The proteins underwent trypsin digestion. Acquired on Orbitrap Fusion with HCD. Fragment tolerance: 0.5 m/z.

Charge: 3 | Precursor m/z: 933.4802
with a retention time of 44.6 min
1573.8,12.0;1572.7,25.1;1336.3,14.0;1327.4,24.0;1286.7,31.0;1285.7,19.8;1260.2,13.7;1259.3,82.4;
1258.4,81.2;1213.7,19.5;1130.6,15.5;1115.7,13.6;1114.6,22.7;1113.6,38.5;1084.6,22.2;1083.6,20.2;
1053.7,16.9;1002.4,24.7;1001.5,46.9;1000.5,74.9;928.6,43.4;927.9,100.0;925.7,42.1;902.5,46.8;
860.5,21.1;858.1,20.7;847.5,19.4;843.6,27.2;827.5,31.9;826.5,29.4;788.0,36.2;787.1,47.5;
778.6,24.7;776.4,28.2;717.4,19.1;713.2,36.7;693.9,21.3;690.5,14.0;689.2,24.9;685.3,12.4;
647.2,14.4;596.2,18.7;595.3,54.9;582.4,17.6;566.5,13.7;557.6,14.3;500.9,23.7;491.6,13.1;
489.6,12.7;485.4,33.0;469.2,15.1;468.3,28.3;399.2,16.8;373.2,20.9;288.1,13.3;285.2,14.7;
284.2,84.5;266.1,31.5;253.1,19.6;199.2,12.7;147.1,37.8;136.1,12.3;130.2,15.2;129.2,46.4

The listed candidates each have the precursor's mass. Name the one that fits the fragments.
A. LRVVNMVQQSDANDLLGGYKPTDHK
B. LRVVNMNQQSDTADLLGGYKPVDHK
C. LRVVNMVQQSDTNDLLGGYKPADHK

B, that is, LRVVNMNQQSDTADLLGGYKPVDHK.

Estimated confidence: very strong
Fragment matches:
ion	m/z
y1-H2O	129.2
Y immonium	136.1
y1	147.1
b2-NH3	253.1
y2-H2O	266.1
y2	284.2
y3	399.2
b4	468.3
y9++	500.9
b5	582.4
y5	595.3
y5 isotope	596.2
b12++	693.9
b14++	787.1
b7	827.5
b15++	843.6
y9	1000.5
y9 isotope	1001.5
b9	1083.6
y10	1113.6
y10 isotope	1114.6
b23++	1258.4
b11	1285.7
b14	1572.7
b14 isotope	1573.8